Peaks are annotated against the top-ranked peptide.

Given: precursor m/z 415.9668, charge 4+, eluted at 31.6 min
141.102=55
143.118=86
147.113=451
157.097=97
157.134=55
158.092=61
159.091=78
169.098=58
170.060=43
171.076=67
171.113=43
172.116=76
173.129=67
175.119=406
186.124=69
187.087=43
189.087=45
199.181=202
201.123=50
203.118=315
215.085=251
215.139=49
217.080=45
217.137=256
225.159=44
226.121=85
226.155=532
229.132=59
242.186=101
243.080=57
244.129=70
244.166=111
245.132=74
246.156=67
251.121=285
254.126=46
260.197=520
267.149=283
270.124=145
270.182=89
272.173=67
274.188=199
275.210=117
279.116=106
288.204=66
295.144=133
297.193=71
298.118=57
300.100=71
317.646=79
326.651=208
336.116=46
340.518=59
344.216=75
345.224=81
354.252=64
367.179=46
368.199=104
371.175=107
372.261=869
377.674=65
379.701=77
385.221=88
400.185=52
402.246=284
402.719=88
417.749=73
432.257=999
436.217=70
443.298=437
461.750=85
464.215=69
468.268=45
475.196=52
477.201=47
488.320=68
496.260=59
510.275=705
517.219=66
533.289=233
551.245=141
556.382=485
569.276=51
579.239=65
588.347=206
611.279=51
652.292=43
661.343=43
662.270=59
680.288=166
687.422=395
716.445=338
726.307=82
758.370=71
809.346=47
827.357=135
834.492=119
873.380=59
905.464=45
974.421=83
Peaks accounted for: 147.113 = y1, 189.087 = a2, 217.080 = b2, 270.182 = y5-NH3++, 275.210 = y2, 297.193 = int. APK, 336.116 = int. N[Deamidated]GY, 344.216 = y6++, 354.252 = y3-H2O, 372.261 = y3, 417.749 = y7++, 443.298 = y4, 464.215 = int. KN[Deamidated]GY, 556.382 = y5, 652.292 = a6, 680.288 = b6, 687.422 = y6, 809.346 = b7-H2O, 827.357 = b7, 834.492 = y7, 974.421 = b8
ID: TDKN[Deamidated]GYFFMLAPKK
Probability correct: 0.95
Modified residues: deamidation on N4
Molecular formula: C78H117N17O21S
Bond coverage: 9 of 13
Observed mass: 1659.838 Da

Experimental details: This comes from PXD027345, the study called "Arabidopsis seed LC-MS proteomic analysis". Sample from Arabidopsis thaliana. Sample details: strain: Columbia-0; material: germinating seeds; genotype: wild type; extract: total protein, chloroform/methanol precipitation, tryptic digest. Digestion of the proteins employed trypsin. Tandem mass spectra were obtained on Q Exactive HF by means of HCD fragmentation.